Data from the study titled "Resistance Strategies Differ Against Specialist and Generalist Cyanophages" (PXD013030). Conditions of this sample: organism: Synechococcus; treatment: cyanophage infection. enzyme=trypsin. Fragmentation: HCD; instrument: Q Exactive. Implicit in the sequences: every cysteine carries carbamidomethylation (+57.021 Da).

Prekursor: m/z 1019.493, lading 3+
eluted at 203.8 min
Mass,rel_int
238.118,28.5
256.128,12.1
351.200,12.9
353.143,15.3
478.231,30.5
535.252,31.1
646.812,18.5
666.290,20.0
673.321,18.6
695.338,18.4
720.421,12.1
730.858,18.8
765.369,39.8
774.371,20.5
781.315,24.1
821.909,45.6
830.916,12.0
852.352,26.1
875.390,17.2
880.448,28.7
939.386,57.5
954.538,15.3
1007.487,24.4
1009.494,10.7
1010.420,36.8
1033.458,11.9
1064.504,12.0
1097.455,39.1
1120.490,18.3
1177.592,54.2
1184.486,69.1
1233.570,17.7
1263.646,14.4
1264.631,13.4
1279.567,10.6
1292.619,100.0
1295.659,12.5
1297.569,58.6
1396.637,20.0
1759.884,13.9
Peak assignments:
478.231	y4
535.252	y5
666.290	y6
781.315	y7
852.352	y8
939.386	y9
1010.420	y10
1097.455	y11
1184.486	y12
1297.569	y13
1396.637	y14
1007.487	b10
1064.504	b11
1177.592	b12
1292.619	b13
646.812	b13++
695.338	b14++
730.858	b15++
774.371	b16++
830.916	b17++
1759.884	b18
880.448	b18++
875.390	y9-CH4SO
1033.458	y11-CH4SO
1120.490	y12-CH4SO
1233.570	y13-CH4SO
1279.567	y13-H2O
765.369	b16-H2O++
821.909	b17-H2O++
238.118	PAS-H2O internal
256.128	PAS internal
Likeliest peptide: SAVANAEHNLGLDPASLVISSASADMGPSM[Oxidation]K
Confidence in the match: 99%
Runners-up: none found
Mods: oxidation on M30
Share of listed intensity explained: 88%
Bond coverage: 18 of 30
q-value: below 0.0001
Neutral mass: 3055.457 Da
Stretches of unproven order: S1-L10, P28-K31